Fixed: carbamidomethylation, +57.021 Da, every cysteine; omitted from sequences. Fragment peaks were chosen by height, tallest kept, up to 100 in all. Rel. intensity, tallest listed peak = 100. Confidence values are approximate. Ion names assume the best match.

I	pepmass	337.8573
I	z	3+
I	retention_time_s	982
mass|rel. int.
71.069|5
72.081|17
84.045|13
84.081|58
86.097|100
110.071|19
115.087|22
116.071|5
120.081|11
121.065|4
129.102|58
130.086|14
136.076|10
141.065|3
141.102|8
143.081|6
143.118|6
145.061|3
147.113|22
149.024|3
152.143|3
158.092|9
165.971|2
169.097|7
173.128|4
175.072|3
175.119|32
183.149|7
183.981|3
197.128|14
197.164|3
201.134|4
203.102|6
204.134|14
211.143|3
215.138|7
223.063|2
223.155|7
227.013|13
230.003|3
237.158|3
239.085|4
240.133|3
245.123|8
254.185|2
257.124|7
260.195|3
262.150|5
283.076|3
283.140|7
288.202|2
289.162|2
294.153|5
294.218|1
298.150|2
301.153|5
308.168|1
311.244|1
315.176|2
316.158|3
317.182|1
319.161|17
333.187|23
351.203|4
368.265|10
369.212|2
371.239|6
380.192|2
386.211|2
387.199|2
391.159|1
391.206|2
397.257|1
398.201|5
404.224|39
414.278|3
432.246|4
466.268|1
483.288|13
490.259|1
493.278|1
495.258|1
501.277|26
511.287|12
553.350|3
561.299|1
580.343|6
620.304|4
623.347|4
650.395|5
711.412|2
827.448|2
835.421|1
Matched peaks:
175.119,y1 +R
262.150,y2 +S
333.187,y3 +A
404.224,y4 +A
501.277,y5 +P
711.412,y7 +PL
301.153,b3 +N[Deamidated]GK
398.201,b4 +P
511.287,b5 +L
158.092,y1-17
245.123,y2-17
315.176,y3-18
316.158,y3-17
386.211,y4-18
387.199,y4-17
283.140,b3-18
380.192,b4-18
493.278,b5-18
145.061,a2
240.133,int PAA
84.081,Imm-K-17
86.097,Imm-L/I
Possible sequences: {"N[Deamidated]GKPLPAASR": "99%"}
Modifications: deamidation on N1
Share of listed intensity explained: 43%
Backbone bonds with an ion: 7 of 9
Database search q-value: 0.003

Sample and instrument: The biological source of the sample is Schistosoma mansoni. Sample details: material: male posterior third (back end); time: adult, 45 days after mouse infection; sex: male. Proteolytic enzyme: trypsin.